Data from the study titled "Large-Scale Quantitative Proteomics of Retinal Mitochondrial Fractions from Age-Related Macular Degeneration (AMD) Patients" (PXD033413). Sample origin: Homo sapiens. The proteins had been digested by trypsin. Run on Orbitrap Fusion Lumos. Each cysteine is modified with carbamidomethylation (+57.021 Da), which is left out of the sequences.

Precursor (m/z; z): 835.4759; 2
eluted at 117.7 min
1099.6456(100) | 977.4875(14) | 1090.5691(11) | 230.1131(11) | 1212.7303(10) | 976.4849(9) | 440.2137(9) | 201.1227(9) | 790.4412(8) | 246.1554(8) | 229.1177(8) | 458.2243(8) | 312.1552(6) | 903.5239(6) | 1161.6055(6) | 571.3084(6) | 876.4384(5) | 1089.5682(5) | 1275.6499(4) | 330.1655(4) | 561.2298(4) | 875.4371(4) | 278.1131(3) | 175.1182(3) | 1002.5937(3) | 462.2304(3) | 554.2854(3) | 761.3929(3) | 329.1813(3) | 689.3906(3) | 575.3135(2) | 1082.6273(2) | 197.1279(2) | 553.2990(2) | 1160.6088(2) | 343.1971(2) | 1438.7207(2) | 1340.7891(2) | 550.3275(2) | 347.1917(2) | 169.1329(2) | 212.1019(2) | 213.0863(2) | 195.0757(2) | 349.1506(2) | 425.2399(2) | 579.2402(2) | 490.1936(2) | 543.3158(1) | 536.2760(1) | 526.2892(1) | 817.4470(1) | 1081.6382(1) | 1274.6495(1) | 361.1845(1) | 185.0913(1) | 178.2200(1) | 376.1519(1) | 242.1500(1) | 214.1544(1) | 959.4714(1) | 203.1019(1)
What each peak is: y1 175.12 | y6 689.39 | y7 790.44 | y8 903.52 | y9 1002.59 | y10 1099.65 | y10^2 550.33 | y11 1212.73 | y12 1340.79 | b2 229.12 | b3 330.17 | b4 458.22 | b5 571.31 | y10-H2O 1081.64 | y10-NH3 1082.63 | b3-H2O 312.16 | b4-H2O 440.21 | b5-H2O 553.30 | b5-NH3 554.29 | a2 201.12 | a5 543.32 | internal PV-CO 169.13 | internal PV 197.13 | internal TQ-H2O 212.10 | internal QL-CO 214.15 | internal TQ 230.11 | internal QL 242.15 | internal NTI 329.18 | internal LTQ 343.20
Shortlist:
* DLTQLPVITSNTIVR | 0.99
Calculated mass: 1668.9410 Da; Backbone bonds with an ion: 9 of 14; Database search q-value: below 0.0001; From protein: Protein transport protein Sec24B (SEC24B, O95487); Protein positions: 590-604; Organism: Homo sapiens; Neutral mass: 1668.937 Da; Residues whose order the peaks leave open: D1-L2, S10-V14
Likely co-fragmented peptide: ETYNALTNWLTDAR, 2+, precursor 834.40. Ions: y2 246.16 | y3 361.18 | y4 462.23 | y5 575.31 | b5 579.24 | y6 761.39 | y7 875.44 | y8 976.48 | y9 1089.57 | y10 1160.61 | y11 1274.65